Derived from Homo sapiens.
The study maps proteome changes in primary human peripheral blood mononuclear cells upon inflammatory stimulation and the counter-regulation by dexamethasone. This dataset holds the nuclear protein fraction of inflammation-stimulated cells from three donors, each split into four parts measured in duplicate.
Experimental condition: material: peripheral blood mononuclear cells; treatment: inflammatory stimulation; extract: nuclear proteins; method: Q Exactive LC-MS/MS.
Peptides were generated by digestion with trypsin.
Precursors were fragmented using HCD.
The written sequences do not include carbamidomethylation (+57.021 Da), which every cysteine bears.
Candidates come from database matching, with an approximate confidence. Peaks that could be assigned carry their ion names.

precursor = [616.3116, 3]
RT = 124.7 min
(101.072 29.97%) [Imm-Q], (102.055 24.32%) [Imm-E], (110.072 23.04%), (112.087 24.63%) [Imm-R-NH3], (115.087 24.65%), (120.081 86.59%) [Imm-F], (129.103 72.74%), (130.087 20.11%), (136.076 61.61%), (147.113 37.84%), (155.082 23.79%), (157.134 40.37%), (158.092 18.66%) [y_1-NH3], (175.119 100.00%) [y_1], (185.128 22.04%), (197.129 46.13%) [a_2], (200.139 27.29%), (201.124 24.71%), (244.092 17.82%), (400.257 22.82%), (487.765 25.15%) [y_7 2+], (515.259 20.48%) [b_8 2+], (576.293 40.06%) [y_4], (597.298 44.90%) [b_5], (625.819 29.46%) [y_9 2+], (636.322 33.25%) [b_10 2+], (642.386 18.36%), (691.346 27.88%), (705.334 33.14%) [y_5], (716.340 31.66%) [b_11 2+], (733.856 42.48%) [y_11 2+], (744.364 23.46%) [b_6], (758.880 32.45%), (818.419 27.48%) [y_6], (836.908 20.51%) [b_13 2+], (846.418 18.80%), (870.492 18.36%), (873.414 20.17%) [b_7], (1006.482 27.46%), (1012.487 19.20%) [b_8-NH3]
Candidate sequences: {"[-17.0265]-QLRSEFERLECLQR": "99%"}
Modified residues: cyclisation to pyroglutamate on the N-terminus | Chemical formula: C78H127N25O25S | Precursor error: -1.4 ppm | Order not shown by the fragments: Q1-R3, S4-E5, L12-Q13